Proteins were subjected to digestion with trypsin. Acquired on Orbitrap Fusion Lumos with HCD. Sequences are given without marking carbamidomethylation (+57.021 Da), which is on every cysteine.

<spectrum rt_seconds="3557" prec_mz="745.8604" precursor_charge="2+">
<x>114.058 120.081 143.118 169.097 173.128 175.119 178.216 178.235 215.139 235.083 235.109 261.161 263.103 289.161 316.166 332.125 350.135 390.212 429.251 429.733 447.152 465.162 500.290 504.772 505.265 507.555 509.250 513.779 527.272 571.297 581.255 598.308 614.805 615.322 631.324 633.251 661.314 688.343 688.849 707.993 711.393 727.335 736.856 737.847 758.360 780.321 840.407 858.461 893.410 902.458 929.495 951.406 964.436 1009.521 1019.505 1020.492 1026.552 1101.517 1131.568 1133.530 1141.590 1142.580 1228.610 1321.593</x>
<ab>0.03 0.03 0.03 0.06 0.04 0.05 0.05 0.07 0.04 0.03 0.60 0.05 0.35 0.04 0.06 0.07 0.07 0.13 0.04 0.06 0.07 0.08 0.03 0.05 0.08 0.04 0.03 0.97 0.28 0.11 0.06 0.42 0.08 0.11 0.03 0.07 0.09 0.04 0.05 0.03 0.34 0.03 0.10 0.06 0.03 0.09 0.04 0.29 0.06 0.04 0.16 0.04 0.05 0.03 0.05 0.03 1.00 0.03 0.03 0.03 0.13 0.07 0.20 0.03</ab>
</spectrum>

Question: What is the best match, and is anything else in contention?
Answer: DFSDPAFLAHTNR (prob. 0.99)

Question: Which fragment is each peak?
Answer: 120.08 (immonium F); 169.10 (int PA); 175.12 (y1); 235.11 (a2); 261.16 (int FL); 263.10 (b2); 289.16 (y2); 316.17 (int PAF); 332.13 (b3-H2O); 350.14 (b3); 390.21 (y3); 429.25 (int PAFL); 429.73 (y7 2+); 447.15 (b4-H2O); 465.16 (b4); 500.29 (int PAFLA); 504.77 (y9-H2O 2+); 505.27 (y9-NH3 2+); 509.25 (y4-H2O); 513.78 (y9 2+); 527.27 (y4); 571.30 (y10 2+); 598.31 (y5); 614.81 (y11 2+); 633.25 (b6); 688.34 (y12 2+); 688.85 (y12 2+ iso1); 711.39 (y6); 736.86 (p-H2O 2+); 780.32 (b7); 858.46 (y7); 893.41 (b8); 929.50 (y8); 964.44 (b9); 1009.52 (y9-NH3); 1026.55 (y9); 1101.52 (b10); 1141.59 (y10); 1228.61 (y11)